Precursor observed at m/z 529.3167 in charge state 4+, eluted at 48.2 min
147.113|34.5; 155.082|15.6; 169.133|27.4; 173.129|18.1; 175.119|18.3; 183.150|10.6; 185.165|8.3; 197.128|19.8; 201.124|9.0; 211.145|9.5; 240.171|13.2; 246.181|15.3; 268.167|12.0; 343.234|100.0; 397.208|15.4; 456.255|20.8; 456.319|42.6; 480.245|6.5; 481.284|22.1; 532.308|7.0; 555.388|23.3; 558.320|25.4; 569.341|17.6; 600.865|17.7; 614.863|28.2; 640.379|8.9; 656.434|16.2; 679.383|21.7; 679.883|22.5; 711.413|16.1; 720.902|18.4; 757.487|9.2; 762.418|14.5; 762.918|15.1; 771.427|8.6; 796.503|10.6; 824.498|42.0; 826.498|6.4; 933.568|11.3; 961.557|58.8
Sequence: VRAELAALHPGIETTVLPVK
Estimated confidence: firm
Chemical formula: C96H164N26O27
Theoretical neutral mass: 2113.2259 Da
Measured neutral mass: 2113.238 Da
Annotation: y3 343.23, b9 961.56, y4 456.32, b8 824.50, y1 147.11, b12++ 614.86, int(PV-CO) 169.13, b11++ 558.32, y5 555.39, b13++ M+1 679.88, b9++ 481.28, b13++ 679.38, b4 456.26, int(PV) 197.13, b14-H2O++ 720.90, int(TV-CO) 173.13, b5 569.34, y6 656.43, b7 711.41, int(PG) 155.08, int(PGIE) 397.21, y2 246.18, int(PGI) 268.17, a9 933.57, int(LP-CO) 183.15, a8 796.50, int(LP) 211.15, y7 757.49, int(TV) 201.12, b6 640.38, b15-H2O++ 771.43

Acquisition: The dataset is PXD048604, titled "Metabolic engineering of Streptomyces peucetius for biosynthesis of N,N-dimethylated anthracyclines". The biological source of the sample is Streptomyces peucetius subsp. caesius. Peptides were generated by digestion with trypsin. Instrument: Q Exactive HF; fragmentation: HCD.